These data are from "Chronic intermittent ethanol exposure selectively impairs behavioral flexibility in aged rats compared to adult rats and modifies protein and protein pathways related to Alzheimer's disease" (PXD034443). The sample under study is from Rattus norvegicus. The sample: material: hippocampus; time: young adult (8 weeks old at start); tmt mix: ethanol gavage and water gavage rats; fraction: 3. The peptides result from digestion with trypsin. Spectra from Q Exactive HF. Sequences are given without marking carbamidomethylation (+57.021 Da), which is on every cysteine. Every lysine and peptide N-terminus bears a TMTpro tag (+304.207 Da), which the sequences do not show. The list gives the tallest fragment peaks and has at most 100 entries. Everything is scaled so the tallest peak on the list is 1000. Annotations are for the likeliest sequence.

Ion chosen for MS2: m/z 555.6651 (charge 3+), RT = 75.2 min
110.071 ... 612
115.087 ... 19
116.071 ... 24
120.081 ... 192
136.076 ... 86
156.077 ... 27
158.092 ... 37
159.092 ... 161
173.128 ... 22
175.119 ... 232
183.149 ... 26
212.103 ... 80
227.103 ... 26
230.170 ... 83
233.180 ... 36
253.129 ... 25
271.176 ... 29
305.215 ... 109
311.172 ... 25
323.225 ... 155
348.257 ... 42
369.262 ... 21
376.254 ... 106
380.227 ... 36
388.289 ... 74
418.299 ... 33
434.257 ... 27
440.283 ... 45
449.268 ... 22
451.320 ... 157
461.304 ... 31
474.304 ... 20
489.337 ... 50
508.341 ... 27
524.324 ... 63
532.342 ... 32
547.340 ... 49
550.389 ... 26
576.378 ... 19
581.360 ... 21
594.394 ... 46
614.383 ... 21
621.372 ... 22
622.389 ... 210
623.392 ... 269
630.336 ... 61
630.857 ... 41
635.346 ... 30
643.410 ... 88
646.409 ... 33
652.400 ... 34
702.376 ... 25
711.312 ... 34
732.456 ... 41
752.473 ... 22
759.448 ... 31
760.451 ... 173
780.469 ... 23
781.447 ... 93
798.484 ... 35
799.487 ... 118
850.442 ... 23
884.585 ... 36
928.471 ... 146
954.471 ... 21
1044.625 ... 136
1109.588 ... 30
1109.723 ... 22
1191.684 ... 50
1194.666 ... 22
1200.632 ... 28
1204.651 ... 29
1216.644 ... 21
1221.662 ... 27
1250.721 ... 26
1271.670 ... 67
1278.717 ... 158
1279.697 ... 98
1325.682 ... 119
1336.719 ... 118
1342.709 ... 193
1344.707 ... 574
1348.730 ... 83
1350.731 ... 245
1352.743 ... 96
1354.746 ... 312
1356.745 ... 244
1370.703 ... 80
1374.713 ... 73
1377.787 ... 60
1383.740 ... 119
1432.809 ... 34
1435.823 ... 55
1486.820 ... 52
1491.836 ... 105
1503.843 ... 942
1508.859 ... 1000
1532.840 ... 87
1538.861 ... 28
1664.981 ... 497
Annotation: 120.081 is imm. F, 158.092 is y1-NH3, 175.119 is y1, 271.176 is y2-NH3, 305.215 is tag ion, 369.262 is b1^2, 474.304 is y4, 621.372 is y5, 630.857 is b5-H2O^2, 884.585 is b2, 928.471 is y7, 1044.625 is b3, 1191.684 is b4, 1250.721 is a5, 1278.717 is b5, 1377.787 is b6, 1664.981 is p
Possible peptides:
1. KFCFSVLR - 90%
Modified residues: only the fixed ones
Mass error: +0.3 ppm
Source protein: CD99 antigen-like protein 2 (Cd99l4, A0ABK0LJB7)
Organism: Rattus norvegicus
Residues whose order the peaks leave open: none